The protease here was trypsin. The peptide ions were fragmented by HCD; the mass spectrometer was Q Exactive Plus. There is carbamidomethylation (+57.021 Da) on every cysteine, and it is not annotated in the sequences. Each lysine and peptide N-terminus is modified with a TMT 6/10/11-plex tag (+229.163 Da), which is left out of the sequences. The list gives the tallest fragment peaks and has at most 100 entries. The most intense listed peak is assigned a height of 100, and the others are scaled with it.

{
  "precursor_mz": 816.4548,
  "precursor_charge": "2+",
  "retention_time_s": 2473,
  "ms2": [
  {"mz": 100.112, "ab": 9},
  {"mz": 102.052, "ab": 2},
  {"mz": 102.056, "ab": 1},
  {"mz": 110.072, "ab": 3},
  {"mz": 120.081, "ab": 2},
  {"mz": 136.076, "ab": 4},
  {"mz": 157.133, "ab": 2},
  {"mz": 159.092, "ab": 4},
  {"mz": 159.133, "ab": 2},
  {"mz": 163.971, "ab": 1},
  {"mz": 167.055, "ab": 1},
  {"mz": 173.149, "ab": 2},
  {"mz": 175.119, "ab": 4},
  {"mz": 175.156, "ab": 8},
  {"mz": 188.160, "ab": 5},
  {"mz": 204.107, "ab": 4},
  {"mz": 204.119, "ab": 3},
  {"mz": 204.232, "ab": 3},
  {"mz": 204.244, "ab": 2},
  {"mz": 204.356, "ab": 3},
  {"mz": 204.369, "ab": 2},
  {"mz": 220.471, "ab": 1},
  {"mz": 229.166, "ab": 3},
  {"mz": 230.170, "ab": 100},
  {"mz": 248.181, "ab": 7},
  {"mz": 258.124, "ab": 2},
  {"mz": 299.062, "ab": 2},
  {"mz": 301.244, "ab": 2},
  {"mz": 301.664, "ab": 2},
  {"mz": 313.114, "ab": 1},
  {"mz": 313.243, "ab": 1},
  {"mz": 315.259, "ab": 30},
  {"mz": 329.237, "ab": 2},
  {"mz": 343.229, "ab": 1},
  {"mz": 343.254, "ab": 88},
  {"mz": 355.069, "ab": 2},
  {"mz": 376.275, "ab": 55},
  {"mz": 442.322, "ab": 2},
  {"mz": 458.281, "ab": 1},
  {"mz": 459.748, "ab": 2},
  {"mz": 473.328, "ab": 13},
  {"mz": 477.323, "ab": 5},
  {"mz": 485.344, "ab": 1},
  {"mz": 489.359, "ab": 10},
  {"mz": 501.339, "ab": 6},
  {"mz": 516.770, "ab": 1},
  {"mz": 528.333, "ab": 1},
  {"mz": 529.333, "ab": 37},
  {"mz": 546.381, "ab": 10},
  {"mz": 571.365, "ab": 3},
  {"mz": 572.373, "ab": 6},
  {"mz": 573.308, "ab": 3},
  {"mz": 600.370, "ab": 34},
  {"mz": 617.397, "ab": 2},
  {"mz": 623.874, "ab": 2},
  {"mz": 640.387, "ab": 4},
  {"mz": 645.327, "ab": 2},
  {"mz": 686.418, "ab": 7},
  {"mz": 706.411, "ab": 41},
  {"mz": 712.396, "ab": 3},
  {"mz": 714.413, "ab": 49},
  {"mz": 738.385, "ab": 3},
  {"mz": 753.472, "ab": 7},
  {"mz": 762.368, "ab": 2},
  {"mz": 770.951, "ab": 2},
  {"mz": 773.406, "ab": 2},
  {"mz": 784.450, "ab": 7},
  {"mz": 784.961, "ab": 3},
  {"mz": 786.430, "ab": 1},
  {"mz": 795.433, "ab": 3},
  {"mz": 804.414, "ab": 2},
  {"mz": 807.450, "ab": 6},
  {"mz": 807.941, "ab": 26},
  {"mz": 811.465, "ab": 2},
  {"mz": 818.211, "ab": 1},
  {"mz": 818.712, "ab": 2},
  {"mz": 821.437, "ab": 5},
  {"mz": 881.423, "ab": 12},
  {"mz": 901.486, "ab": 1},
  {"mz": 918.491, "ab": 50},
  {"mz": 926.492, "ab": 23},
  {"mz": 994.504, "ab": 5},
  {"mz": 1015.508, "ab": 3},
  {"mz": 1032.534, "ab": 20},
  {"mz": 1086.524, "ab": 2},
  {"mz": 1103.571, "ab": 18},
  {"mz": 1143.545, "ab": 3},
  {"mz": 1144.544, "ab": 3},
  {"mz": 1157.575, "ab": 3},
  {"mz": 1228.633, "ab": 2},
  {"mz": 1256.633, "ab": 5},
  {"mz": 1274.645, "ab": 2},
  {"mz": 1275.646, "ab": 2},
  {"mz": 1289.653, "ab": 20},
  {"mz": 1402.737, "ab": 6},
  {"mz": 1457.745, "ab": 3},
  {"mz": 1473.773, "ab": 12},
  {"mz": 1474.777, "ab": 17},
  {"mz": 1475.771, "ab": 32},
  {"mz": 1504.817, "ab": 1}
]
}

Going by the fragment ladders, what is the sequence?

The precursor's neutral mass is 1630.895 Da, given m/z 816.4548 and charge 2+.

y-ion series, C-terminus onward, starting at 19.018 (water plus a proton):
y1 376.275: +357.257 = K(+229.16)
y2 489.359: +113.084 = L/I
y3 546.381: +57.022 = G
y4 706.411: +160.030 = C(+57.02)
y5 821.437: +115.026 = D
y6 918.491: +97.054 = P
y7 1032.534: +114.043 = N
y8 1103.571: +71.037 = A
y9 1289.653: +186.082 = W
MH+ - last y ion: 342.25 = L/I with the terminal +229.16

The b series goes from the N-terminus, and its starting value is a proton (1.007):
b1 343.254: +342.247 = L/I with the terminal +229.16
b2 529.333: +186.079 = W
b3 600.370: +71.037 = A
b4 714.413: +114.043 = N
b5 811.465: +97.052 = P
b6 926.492: +115.027 = D
b7 1086.524: +160.032 = C(+57.02)
b8 1143.545: +57.021 = G
b9 1256.633: +113.088 = L/I
From the last b ion to the whole peptide (MH+ - H2O): 357.26 = K(+229.16)

Matched to LWANPDCGLK, 1630.891 Da calc. The steps do not tell L from I, so the letters chosen there are not shown by the ladders.

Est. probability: 0.99
Matched peaks: 159.092 -> imm. W | 230.170 -> cleaved tag | 258.124 -> internal WA | 315.259 -> a1 | 343.254 -> b1 | 376.275 -> y1 | 459.748 -> y6^2+ | 489.359 -> y2 | 501.339 -> a2 | 516.770 -> y7^2+ | 529.333 -> b2 | 546.381 -> y3 | 572.373 -> a3 | 600.370 -> b3 | 645.327 -> y9^2+ | 686.418 -> a4 | 706.411 -> y4 | 714.413 -> b4 | 804.414 -> y5-NH3 | 807.450 -> precursor-H2O^2+ | 807.941 -> precursor-NH3^2+ | 811.465 -> b5 | 821.437 -> y5 | 918.491 -> y6 | 926.492 -> b6 | 1015.508 -> y7-NH3 | 1032.534 -> y7 | 1086.524 -> b7 | 1103.571 -> y8 | 1143.545 -> b8 | 1144.544 -> b8 iso1 | 1228.633 -> a9 | 1256.633 -> b9 | 1289.653 -> y9